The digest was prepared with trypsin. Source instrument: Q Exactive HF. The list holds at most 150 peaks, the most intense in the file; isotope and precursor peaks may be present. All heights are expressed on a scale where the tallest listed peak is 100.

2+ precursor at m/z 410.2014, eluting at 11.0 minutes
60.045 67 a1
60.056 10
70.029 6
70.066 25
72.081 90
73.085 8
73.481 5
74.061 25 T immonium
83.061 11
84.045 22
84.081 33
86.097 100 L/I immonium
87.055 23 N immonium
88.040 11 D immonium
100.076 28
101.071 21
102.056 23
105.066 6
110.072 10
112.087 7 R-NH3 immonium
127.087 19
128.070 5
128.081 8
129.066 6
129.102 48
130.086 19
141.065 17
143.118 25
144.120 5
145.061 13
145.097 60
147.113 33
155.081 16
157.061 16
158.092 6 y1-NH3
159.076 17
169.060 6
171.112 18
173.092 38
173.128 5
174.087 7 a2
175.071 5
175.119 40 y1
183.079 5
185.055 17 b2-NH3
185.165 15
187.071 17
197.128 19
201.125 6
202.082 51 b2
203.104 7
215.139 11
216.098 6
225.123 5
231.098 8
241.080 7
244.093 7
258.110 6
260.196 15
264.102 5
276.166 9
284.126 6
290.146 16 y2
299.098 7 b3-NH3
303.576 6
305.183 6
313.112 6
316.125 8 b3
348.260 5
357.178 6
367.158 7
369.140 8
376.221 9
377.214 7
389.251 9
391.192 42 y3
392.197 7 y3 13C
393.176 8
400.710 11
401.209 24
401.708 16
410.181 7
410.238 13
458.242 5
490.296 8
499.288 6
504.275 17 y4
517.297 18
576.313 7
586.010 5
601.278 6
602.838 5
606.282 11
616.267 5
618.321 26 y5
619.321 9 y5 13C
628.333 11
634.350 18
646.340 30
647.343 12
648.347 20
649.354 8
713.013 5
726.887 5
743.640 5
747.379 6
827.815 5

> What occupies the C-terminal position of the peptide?
Arginine, i.e. R.

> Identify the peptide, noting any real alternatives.
* SNNLTDR [98%]
Looks chimeric with: ADGSTITR (2+, m/z 410.71): 187.071 b2, 244.093 b3, 276.166 y2, 389.251 y3, 490.296 y4, 634.350 y6